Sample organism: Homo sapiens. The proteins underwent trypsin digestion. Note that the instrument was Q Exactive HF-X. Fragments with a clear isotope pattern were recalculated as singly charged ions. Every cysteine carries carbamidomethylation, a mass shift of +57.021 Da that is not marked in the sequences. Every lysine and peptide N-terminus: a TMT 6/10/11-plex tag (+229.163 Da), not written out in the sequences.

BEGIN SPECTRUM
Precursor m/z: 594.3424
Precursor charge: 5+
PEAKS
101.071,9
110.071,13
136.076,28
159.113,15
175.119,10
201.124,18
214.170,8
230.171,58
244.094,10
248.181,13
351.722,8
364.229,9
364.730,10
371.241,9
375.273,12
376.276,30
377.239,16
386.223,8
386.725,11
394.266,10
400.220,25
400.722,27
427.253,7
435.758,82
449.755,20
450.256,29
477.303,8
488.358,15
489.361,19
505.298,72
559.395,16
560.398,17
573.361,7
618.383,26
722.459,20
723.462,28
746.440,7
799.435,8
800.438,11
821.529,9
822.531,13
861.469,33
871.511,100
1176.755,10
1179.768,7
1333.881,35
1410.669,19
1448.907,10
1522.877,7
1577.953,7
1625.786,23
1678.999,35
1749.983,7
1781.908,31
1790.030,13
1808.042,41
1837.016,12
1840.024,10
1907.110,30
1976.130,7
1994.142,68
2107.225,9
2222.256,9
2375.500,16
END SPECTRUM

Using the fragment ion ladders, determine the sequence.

The precursor, m/z 594.3424 with charge state 5+, has neutral mass 2966.676 Da.

y ions, from the C-terminus, starting at water plus a proton (19.018):
y1 376.276: +357.258 = K(+229.16)
y? 1333.881: +957.605 = a gap that this step does not resolve
y? 1448.907: +115.026 = D
y? 1577.953: +129.046 = E
y? 1678.999: +101.046 = T
y? 1808.042: +129.043 = E
y? 1907.110: +99.068 = V
y? 1994.142: +87.032 = S
y? 2107.225: +113.083 = L/I
y? 2222.256: +115.031 = D
Step from the last y ion to MH+: 745.43 = a gap that this step does not resolve

b ladder as read from the N-terminus, with a proton (1.007) as the base:
b1 377.239: +376.232 = F with the terminal +229.16
b2 505.298: +128.059 = Q
b3 618.383: +113.085 = L/I
b4 746.440: +128.057 = Q
b5 861.469: +115.029 = D

Together the steps give FQLQDLSVETED[957.605 Da]K, with each open stretch written as its mass. I and L are not distinguished.

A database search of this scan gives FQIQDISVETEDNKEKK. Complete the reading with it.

Gap 957.605 -> NK(+229.16)EK(+229.16) (957.601)
The peptide's calculated mass is 2966.674 Da.

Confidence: near certain
Fragment ions: {"immonium Q": 101.07, "whole tag": 230.17, "y_1": 376.28, "b_1": 377.24, "a_2": 477.30, "b_2": 505.30, "b_3": 618.38, "b_4": 746.44, "b_5": 861.47, "y_5": 1333.88, "y_6": 1448.91, "y_7": 1577.95, "y_8": 1679.00, "y_9-H2O": 1790.03, "y_9": 1808.04, "y_10": 1907.11, "y_11-H2O": 1976.13, "y_11": 1994.14, "y_12": 2107.23, "y_13": 2222.26}